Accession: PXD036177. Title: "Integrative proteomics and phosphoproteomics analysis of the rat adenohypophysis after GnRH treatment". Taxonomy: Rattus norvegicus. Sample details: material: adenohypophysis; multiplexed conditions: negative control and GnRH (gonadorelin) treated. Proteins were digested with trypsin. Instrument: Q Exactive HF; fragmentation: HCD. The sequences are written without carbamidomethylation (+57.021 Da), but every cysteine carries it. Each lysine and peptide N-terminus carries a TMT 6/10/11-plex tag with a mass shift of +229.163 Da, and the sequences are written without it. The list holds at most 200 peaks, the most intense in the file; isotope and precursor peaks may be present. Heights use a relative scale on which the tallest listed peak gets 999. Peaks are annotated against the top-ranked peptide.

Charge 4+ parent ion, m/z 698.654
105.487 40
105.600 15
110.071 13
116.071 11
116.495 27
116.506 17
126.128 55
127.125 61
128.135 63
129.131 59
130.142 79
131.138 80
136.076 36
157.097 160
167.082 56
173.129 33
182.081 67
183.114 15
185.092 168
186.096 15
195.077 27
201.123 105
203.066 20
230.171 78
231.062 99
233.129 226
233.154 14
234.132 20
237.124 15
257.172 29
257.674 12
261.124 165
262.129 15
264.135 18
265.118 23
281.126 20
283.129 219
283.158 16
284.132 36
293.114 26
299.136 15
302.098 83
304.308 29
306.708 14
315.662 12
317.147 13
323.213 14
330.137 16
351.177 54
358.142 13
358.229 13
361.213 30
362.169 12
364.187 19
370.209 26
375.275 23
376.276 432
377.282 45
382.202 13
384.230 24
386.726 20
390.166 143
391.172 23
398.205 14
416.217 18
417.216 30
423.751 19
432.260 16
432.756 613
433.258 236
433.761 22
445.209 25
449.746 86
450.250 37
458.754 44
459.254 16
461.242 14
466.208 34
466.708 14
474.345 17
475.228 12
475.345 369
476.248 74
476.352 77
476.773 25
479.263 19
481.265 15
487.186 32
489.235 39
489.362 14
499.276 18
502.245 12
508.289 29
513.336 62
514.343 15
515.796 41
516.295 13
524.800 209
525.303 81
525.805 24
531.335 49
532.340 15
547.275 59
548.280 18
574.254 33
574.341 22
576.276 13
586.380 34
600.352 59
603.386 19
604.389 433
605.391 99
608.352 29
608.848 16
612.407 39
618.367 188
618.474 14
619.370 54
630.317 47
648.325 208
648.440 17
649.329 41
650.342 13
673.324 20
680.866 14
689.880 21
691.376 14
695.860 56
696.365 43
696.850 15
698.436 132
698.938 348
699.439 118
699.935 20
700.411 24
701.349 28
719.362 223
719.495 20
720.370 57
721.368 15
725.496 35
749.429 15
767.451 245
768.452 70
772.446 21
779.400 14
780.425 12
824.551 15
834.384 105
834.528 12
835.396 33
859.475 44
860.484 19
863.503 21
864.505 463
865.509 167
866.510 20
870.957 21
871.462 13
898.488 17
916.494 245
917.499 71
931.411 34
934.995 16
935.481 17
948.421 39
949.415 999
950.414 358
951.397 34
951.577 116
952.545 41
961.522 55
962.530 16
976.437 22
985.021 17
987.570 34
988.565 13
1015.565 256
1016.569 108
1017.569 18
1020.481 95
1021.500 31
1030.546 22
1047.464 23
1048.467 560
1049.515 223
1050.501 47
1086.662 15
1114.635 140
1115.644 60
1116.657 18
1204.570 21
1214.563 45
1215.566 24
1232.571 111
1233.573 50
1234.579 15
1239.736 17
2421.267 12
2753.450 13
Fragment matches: -
Shortlist: unidentified
Neutral mass: 2790.587 Da